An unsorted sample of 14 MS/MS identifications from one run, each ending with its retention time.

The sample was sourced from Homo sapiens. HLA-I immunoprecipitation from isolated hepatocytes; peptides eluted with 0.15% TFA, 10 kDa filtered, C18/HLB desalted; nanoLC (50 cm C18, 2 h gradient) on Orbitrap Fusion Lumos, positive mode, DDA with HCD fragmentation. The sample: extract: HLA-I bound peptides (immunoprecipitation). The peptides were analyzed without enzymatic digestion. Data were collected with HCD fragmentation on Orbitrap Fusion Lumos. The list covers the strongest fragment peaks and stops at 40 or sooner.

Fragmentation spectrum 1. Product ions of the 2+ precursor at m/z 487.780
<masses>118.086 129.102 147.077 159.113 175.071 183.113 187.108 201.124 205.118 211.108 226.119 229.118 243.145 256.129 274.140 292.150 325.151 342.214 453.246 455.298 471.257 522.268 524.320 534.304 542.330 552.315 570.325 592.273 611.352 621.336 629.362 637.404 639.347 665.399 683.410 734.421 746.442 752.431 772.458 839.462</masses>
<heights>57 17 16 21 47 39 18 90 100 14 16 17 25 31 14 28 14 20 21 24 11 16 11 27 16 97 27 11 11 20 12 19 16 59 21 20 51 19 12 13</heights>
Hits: {"EVNKVISSV": "99%"}
Annotation: {"118.086": "y(1)", "147.077": "int(SS-CO)", "175.071": "int(SS)", "187.108": "y(2)-H2O", "201.124": "a(2)", "205.118": "y(2)", "211.108": "b(2)-H2O", "229.118": "b(2)", "243.145": "int(NK)", "274.140": "y(3)-H2O", "292.150": "y(3)", "325.151": "b(3)-H2O", "342.214": "int(VNK)", "453.246": "b(4)-H2O", "455.298": "int(NKVI)", "471.257": "b(4)", "542.330": "a(5)", "552.315": "b(5)-H2O", "570.325": "b(5)", "665.399": "b(6)-H2O", "683.410": "b(6)", "746.442": "y(7)", "752.431": "b(7)-H2O", "839.462": "b(8)-H2O"}
Elution time: 44.2 minutes

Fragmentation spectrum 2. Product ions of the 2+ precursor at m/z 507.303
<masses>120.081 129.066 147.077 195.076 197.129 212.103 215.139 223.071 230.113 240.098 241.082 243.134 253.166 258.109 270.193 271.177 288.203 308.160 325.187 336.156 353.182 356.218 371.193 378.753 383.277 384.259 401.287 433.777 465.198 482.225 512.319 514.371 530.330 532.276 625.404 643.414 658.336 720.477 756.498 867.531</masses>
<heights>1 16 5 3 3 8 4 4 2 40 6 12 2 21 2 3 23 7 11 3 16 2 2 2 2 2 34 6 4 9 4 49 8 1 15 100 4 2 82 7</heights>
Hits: {"EQIEIIRI": "98%"}
Annotation: {"215.139": "int(IE-CO)", "230.113": "a(2)", "240.098": "b(2)-H2O", "241.082": "b(2)-NH3", "243.134": "int(IE)", "258.109": "b(2)", "270.193": "y(2)-H2O", "271.177": "y(2)-NH3", "288.203": "y(2)", "353.182": "b(3)-H2O", "356.218": "int(IEI)", "371.193": "b(3)", "378.753": "y(6) 2+", "383.277": "y(3)-H2O", "384.259": "y(3)-NH3", "401.287": "y(3)", "433.777": "y(7)-H2O 2+", "482.225": "b(4)-H2O", "512.319": "int(EIIR)", "514.371": "y(4)", "625.404": "y(5)-H2O", "643.414": "y(5)", "756.498": "y(6)", "867.531": "y(7)-NH3"}
Elution time: 71.0 minutes

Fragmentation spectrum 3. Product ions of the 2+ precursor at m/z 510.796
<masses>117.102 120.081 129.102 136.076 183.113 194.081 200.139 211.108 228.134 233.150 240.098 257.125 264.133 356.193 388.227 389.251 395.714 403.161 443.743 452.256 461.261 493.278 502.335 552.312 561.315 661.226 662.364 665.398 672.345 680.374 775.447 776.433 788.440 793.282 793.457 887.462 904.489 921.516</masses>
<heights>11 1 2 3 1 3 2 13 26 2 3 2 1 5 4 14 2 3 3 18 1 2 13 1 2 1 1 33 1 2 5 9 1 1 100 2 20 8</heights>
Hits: {"VQQYIRTI": "99%"}
Annotation: {"136.076": "imm Y", "200.139": "a(2)", "211.108": "b(2)-NH3", "228.134": "b(2)", "233.150": "y(2)", "257.125": "int(QQ)", "356.193": "b(3)", "388.227": "y(6)-H2O 2+", "389.251": "y(3)", "452.256": "y(7)-H2O 2+", "461.261": "y(7) 2+", "502.335": "y(4)", "561.315": "int(QYIR)", "665.398": "y(5)", "775.447": "y(6)-H2O", "776.433": "y(6)-NH3", "788.440": "b(6)", "793.457": "y(6)", "904.489": "y(7)-NH3", "921.516": "y(7)"}
Elution time: 50.1 minutes

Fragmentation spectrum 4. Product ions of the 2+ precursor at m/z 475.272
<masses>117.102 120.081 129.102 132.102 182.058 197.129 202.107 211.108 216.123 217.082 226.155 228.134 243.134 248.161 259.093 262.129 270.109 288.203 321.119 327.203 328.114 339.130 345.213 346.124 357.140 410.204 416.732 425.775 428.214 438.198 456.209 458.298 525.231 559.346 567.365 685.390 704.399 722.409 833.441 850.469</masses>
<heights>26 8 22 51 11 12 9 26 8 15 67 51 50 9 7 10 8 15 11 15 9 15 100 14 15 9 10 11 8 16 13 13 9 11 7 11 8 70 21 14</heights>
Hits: {"VQYTLPKT": "99%"}
Annotation: {"211.108": "b(2)-NH3", "226.155": "int(PK)", "228.134": "b(2)", "248.161": "y(2)", "327.203": "y(3)-H2O", "345.213": "y(3)", "416.732": "y(7)-H2O 2+", "458.298": "y(4)", "559.346": "y(5)", "704.399": "y(6)-H2O", "722.409": "y(6)", "833.441": "y(7)-NH3", "850.469": "y(7)"}
Elution time: 46.9 minutes

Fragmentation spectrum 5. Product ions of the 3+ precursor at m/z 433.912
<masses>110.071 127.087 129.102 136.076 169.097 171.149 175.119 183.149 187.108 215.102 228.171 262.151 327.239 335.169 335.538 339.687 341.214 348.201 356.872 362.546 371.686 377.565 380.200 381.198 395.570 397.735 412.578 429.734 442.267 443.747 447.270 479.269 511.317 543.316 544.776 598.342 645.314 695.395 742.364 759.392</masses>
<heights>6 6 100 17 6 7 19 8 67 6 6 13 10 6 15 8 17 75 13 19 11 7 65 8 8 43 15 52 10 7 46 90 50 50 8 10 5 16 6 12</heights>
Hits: {"DVKVVPPSM(ox)RR": "99%"}
Annotation: {"175.119": "y(1)", "187.108": "a(2)", "215.102": "b(2)", "228.171": "int(VK)", "327.239": "int(VKV)", "348.201": "y(6)-CH4SO 2+", "362.546": "y(9) 3+", "371.686": "y(6)-NH3 2+", "380.200": "y(6) 2+", "395.570": "y(10) 3+", "397.735": "y(7)-CH4SO 2+", "412.578": "precursor-CH4SO 3+", "429.734": "y(7) 2+", "442.267": "b(4)", "447.270": "y(8)-CH4SO 2+", "479.269": "y(8) 2+", "511.317": "y(9)-CH4SO 2+", "543.316": "y(9) 2+", "598.342": "y(5)-CH4SO", "645.314": "y(5)-NH3", "695.395": "y(6)-CH4SO", "742.364": "y(6)-NH3", "759.392": "y(6)"}
Elution time: 29.5 minutes

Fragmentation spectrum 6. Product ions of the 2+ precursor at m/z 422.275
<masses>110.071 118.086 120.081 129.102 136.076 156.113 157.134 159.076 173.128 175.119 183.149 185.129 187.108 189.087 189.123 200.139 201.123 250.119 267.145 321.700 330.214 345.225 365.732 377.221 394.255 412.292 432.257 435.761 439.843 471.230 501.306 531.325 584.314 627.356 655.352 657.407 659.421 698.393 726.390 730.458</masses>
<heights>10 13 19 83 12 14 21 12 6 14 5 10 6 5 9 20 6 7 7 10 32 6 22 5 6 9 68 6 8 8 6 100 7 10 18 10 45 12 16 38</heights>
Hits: {"IAKVSIGR": "98%"}
Annotation: {"157.134": "a(2)", "173.128": "int(SI-CO)", "175.119": "y(1)", "185.129": "b(2)", "187.108": "int(VS)", "200.139": "int(AK)", "201.123": "int(SI)", "321.700": "y(6)-NH3 2+", "330.214": "y(6) 2+", "345.225": "y(3)", "365.732": "y(7) 2+", "412.292": "b(4)", "432.257": "y(4)", "531.325": "y(5)", "659.421": "y(6)", "730.458": "y(7)"}
Elution time: 40.1 minutes

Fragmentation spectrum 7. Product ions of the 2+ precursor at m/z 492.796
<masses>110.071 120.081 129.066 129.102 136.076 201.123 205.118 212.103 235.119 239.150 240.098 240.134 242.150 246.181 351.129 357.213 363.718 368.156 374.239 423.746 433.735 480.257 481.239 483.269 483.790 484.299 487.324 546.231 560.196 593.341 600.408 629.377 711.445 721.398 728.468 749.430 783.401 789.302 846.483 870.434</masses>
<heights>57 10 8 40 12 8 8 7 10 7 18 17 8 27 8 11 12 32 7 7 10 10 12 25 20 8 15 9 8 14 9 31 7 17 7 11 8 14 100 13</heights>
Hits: {"QQQLLQKV": "99%"}
Annotation: {"240.098": "b(2)-NH3", "246.181": "y(2)", "357.213": "y(3)-NH3", "368.156": "b(3)-NH3", "374.239": "y(3)", "480.257": "b(4)-H2O", "481.239": "b(4)-NH3", "483.790": "precursor-H2O 2+", "487.324": "y(4)", "593.341": "b(5)-H2O", "600.408": "y(5)", "711.445": "y(6)-NH3", "721.398": "b(6)-H2O", "728.468": "y(6)"}
Elution time: 45.3 minutes

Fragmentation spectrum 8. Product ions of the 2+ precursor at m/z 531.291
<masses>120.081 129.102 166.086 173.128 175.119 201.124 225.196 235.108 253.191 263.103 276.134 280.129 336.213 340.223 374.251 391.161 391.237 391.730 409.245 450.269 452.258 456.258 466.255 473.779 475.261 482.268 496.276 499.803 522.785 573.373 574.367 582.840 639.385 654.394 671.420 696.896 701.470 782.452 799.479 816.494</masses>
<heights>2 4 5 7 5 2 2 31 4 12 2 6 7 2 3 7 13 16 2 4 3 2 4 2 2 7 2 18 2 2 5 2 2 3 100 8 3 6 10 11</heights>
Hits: {"DFQPSIAKR": "99%"}
Annotation: {"120.081": "imm F", "173.128": "int(SI-CO)", "175.119": "y(1)", "201.124": "int(SI)", "235.108": "a(2)", "263.103": "b(2)", "276.134": "int(FQ)", "336.213": "y(6) 2+", "374.251": "y(3)", "391.161": "b(3)", "391.237": "y(7)-H2O 2+", "391.730": "y(7)-NH3 2+", "473.779": "y(8) 2+", "574.367": "y(5)", "654.394": "y(6)-NH3", "671.420": "y(6)", "782.452": "y(7)-NH3", "799.479": "y(7)"}
Elution time: 37.7 minutes

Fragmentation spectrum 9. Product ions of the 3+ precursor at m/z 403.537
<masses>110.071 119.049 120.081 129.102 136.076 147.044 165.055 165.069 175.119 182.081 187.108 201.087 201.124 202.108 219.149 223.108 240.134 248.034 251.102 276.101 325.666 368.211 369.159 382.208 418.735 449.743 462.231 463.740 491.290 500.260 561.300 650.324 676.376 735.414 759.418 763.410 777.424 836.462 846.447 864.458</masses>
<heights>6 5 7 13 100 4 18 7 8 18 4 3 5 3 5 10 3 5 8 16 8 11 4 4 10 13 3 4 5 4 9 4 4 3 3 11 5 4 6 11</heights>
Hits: {"YSKDRIYTY": "99%"}
Annotation: {"136.076": "imm Y", "182.081": "y(1)", "223.108": "a(2)", "251.102": "b(2)", "325.666": "b(5) 2+", "382.208": "b(6) 2+", "463.740": "b(7) 2+", "650.324": "b(5)", "735.414": "a(6)", "763.410": "b(6)"}
Elution time: 38.6 minutes

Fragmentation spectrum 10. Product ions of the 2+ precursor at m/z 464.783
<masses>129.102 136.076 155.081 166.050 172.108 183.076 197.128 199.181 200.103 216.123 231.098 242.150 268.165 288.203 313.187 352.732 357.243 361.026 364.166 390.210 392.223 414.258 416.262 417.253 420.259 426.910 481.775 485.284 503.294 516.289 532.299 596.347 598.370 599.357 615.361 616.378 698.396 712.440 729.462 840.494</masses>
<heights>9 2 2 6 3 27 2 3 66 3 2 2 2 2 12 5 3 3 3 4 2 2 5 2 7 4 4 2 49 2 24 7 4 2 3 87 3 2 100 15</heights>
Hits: {"AQILSQRI": "99%"}
Annotation: {"172.108": "a(2)", "183.076": "b(2)-NH3", "200.103": "b(2)", "242.150": "int(QI)", "288.203": "y(2)", "313.187": "b(3)", "416.262": "y(3)", "420.259": "y(7)-H2O 2+", "485.284": "y(4)-H2O", "503.294": "y(4)", "598.370": "y(5)-H2O", "599.357": "y(5)-NH3", "616.378": "y(5)", "712.440": "y(6)-NH3", "729.462": "y(6)", "840.494": "y(7)-NH3"}
Elution time: 49.8 minutes

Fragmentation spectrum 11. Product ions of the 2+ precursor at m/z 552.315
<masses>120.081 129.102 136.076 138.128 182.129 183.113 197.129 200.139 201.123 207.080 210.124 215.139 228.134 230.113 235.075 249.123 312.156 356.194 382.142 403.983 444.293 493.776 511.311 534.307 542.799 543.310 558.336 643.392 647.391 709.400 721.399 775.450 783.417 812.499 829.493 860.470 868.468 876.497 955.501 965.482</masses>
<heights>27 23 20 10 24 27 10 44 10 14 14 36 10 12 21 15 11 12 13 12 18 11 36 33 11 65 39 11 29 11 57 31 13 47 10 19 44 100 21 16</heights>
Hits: {"QVTQIRIM(ox)V": "99%"}
Annotation: {"200.139": "a(2)", "201.123": "y(2)-CH4SO", "210.124": "b(2)-H2O", "228.134": "b(2)", "312.156": "b(3)-NH3", "493.776": "b(8) 2+", "534.307": "y(4)", "543.310": "precursor-H2O 2+", "647.391": "y(5)", "709.400": "b(6)-NH3", "775.450": "y(6)", "812.499": "y(7)-CH4SO", "876.497": "y(7)"}
Likely co-fragmented peptide: M(ox)SFYNGVRI, 2+, precursor 551.77. Ions: b(2) 235.075, b(3) 382.142, y(4) 444.293, y(5) 558.336, y(6) 721.399, y(7) 868.468, y(8) 955.501
Elution time: 60.1 minutes

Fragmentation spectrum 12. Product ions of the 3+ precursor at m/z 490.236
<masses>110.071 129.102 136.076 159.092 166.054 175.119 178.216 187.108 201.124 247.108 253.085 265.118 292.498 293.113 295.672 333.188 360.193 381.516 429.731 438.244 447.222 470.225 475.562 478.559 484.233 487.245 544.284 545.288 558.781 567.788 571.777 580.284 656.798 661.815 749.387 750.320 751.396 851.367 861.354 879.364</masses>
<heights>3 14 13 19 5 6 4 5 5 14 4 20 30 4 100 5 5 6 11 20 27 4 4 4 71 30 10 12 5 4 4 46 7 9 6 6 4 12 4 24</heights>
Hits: {"EYWDRETRSAR": "99%"}
Annotation: {"136.076": "imm Y", "159.092": "imm W", "175.119": "y(1)", "265.118": "a(2)", "293.113": "b(2)", "295.672": "y(5) 2+", "333.188": "y(3)", "360.193": "y(6) 2+", "429.731": "y(7)-NH3 2+", "438.244": "y(7) 2+", "447.222": "y(10) 3+", "484.233": "precursor-H2O 3+", "487.245": "y(8)-NH3 2+", "580.284": "y(9)-NH3 2+", "661.815": "y(10)-NH3 2+", "750.320": "b(5)", "851.367": "a(6)", "861.354": "b(6)-H2O", "879.364": "b(6)"}
Elution time: 32.6 minutes

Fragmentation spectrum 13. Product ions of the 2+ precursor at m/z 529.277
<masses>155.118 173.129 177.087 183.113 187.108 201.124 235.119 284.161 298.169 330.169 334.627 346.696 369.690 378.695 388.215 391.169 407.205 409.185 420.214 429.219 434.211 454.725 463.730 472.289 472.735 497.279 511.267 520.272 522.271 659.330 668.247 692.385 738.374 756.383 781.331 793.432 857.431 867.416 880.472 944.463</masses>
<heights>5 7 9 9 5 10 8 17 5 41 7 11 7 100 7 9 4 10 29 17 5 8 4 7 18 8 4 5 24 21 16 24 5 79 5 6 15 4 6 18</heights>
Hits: {"ISTPHIRSM(ox)": "99%"}
Annotation: {"173.129": "a(2)", "183.113": "b(2)-H2O", "201.124": "b(2)", "235.119": "int(PH)", "284.161": "b(3)-H2O", "298.169": "y(5)-CH4SO 2+", "330.169": "y(5) 2+", "346.696": "y(6)-CH4SO 2+", "369.690": "y(6)-H2O 2+", "378.695": "y(6) 2+", "409.185": "y(3)", "420.214": "y(7)-H2O 2+", "429.219": "y(7) 2+", "463.730": "y(8)-H2O 2+", "472.735": "y(8) 2+", "497.279": "precursor-CH4SO 2+", "520.272": "precursor-H2O 2+", "522.271": "y(4)", "659.330": "y(5)", "692.385": "y(6)-CH4SO", "738.374": "y(6)-H2O", "756.383": "y(6)", "793.432": "y(7)-CH4SO", "857.431": "y(7)", "944.463": "y(8)"}
Elution time: 33.3 minutes

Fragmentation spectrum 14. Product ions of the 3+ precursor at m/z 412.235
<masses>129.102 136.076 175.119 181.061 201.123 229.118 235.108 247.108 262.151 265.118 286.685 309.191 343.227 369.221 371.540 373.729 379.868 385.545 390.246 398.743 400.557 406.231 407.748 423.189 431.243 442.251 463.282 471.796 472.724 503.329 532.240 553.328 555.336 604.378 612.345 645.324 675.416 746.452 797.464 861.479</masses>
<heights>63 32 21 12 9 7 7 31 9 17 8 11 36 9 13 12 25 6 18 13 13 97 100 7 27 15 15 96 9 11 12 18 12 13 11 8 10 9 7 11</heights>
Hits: {"EYKELLQRR": "99%"}
Annotation: {"136.076": "imm Y", "175.119": "y(1)", "265.118": "a(2)", "286.685": "y(4) 2+", "343.227": "y(5) 2+", "369.221": "y(8) 3+", "398.743": "y(6)-H2O 2+", "406.231": "precursor-H2O 3+", "407.748": "y(6) 2+", "442.251": "y(3)-NH3", "463.282": "y(7)-NH3 2+", "471.796": "y(7) 2+", "532.240": "b(4)-H2O", "553.328": "y(8) 2+", "555.336": "y(4)-NH3", "645.324": "b(5)-H2O", "797.464": "y(6)-NH3"}
Likely co-fragmented peptide: NM(ox)IDAATLKSR, 3+, precursor 412.55. Ions: y(2) 262.151, y(3) 390.246, y(4) 503.329, y(5) 604.378, y(6) 675.416, y(7) 746.452, y(8) 861.479
Elution time: 34.3 minutes